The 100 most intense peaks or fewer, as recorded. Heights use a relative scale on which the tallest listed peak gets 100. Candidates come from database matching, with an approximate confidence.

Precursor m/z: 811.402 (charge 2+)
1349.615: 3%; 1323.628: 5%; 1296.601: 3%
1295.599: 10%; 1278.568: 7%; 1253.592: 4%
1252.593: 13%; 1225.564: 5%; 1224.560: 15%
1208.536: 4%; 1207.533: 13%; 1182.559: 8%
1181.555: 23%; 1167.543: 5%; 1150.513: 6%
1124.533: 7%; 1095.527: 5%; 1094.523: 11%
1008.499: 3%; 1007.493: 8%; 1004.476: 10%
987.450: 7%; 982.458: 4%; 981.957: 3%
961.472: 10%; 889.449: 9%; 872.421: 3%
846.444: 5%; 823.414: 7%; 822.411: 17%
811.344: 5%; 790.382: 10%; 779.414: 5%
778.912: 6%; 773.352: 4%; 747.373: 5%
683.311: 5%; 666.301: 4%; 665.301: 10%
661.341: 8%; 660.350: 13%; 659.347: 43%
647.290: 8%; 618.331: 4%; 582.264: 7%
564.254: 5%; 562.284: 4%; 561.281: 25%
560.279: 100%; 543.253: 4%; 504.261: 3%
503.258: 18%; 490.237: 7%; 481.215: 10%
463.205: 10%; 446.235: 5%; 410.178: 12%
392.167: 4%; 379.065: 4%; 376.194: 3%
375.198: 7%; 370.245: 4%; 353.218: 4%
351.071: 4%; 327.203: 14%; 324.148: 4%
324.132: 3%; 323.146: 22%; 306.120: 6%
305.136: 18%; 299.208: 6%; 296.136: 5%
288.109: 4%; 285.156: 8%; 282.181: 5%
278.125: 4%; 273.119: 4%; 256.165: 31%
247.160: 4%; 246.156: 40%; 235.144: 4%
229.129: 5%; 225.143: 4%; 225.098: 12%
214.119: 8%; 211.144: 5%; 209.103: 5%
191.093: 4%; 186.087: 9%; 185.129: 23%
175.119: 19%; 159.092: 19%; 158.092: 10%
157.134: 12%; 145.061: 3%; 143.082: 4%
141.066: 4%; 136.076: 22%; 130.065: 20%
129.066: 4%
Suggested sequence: ALAAAGYDVEK(carb)NNSR
How sure: very likely
Other contenders: n/a
Modified residues: carbamylation on K11; Elemental formula: C67H108N22O25; Monoisotopic mass: 1620.7856 Da; Explained intensity: 30%; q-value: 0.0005; Residues whose order the peaks leave open: A1-L2, N13-S14
Fragment ions: Imm-Y = 136.076, a2 = 157.134, y1-NH3 = 158.092, y1 = 175.119, b2 = 185.129, AAA internal = 214.119, b3 = 256.165, a4 = 299.208, b4 = 327.203, y3 = 376.194, y4 = 490.237, b7 = 618.331, y5 = 661.341, y6-NH3 = 773.352, y6 = 790.382, y7-NH3 = 872.421, y7 = 889.449, b10 = 961.472, y8-NH3 = 987.450, y8 = 1004.476, y9-NH3 = 1150.513, y9 = 1167.543, y10-NH3 = 1207.533, y10-NH3 M+1 = 1208.536, y10 = 1224.560, y10 M+1 = 1225.564, y11-NH3 = 1278.568, y11 = 1295.599, y11 M+1 = 1296.601, y12-NH3 = 1349.615

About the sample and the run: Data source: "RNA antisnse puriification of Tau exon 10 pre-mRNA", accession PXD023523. Species of origin: Homo sapiens. Conditions of this sample: strain: SH-SY5Y; material: cells; genotype: stably expressing Tau minigene; treatment: GAPDH mRNA probe pull-down (control); extract: RNA antisense purification after UV crosslinking. Peptides were generated by digestion with trypsin. Fragment spectra were generated by HCD and measured on Q Exactive HF.